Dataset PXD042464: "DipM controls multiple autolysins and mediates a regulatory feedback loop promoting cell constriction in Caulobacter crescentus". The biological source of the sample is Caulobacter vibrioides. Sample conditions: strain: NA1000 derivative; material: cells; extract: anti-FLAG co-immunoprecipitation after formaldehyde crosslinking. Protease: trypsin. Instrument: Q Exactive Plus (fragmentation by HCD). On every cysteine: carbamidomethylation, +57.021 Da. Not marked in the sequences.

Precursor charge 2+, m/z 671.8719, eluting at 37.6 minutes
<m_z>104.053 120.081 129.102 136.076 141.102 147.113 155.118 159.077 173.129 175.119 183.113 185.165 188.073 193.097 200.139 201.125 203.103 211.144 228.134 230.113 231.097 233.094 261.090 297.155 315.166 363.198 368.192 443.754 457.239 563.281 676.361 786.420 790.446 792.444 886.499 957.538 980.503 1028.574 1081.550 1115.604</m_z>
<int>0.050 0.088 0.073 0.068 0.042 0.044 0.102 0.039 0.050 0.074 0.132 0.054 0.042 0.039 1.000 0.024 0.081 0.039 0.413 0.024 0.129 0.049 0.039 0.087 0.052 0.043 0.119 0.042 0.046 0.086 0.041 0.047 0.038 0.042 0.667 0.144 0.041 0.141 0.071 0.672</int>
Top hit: NISAAPLIAETSR
Match probability: 0.99
Calculated monoisotopic mass: 1341.7252 Da
Error: +3.0 ppm
Intensity explained: 82%
Taxon: Caulobacter vibrioides
Neutral mass: 1341.729 Da
Assignments:
| m/z | ion |
|---|---|
| 200.139 | a2+ |
| 1115.604 | y11+ |
| 886.499 | y8+ |
| 228.134 | b2+ |
| 957.538 | y9+ |
| 1028.574 | y10+ |
| 183.113 | internal-IS-H2O |
| 231.097 | internal-ET |
| 368.192 | b4-H2O+ |
| 297.155 | b3-H2O+ |
| 563.281 | y5+ |
| 203.103 | internal-ET-CO |
| 175.119 | y1+ |
| 315.166 | b3+ |
| 173.129 | internal-IS-CO |
| 457.239 | b5+ |
| 363.198 | y3+ |
| 443.754 | y8++ |
| 676.361 | y6+ |
| 211.144 | internal-PL |
| 159.077 | internal-SA |
| 230.113 | internal-SAA |
| 201.125 | internal-IS |